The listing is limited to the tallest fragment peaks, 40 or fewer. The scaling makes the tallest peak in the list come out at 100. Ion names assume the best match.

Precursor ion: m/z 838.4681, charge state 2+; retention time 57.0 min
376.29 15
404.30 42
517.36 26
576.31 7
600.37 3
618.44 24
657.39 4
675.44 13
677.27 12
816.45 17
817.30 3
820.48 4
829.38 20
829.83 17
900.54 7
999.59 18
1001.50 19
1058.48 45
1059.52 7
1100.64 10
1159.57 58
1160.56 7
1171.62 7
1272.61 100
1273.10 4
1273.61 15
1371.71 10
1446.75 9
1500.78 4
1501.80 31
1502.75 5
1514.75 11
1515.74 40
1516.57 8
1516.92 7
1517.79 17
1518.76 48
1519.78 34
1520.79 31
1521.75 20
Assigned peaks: y5 at 576.31, y6 at 677.27, y9 at 1001.50, y10 at 1058.48, y11 at 1159.57, y12 at 1272.61, b1 at 404.30, b2 at 517.36, b3 at 618.44, b4 at 675.44, b6 at 900.54, b7 at 999.59, b8 at 1100.64, b9 at 1171.62, b12 at 1501.80, b3-18 at 600.37, b4-18 at 657.39, a1 at 376.29, p-18^2 at 829.38, y10 iso1 at 1059.52, y11 iso1 at 1160.56, b12 iso1 at 1502.75
Top candidate: [+304.2071]-VLTGPQVTATNDR
Confidence: firm
Mods: a TMTpro tag on the N-terminus | Intensity explained: 62% | Protein match: Transmembrane protein (KY5_2183, A0A291Q645) | Location: 191-203 | Order taken from the database: P5-Q6, T10-D12

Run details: Sample organism: Streptomyces formicae. The sample: material: whole-cell biomass; medium: SFM agar; time: 5 days growth. Peptides were produced with trypsin as the protease. For these measurements the instrument was Orbitrap Eclipse and fragmentation was done by CID. Fragments were measured at unit resolution, so match them within 0.5 m/z.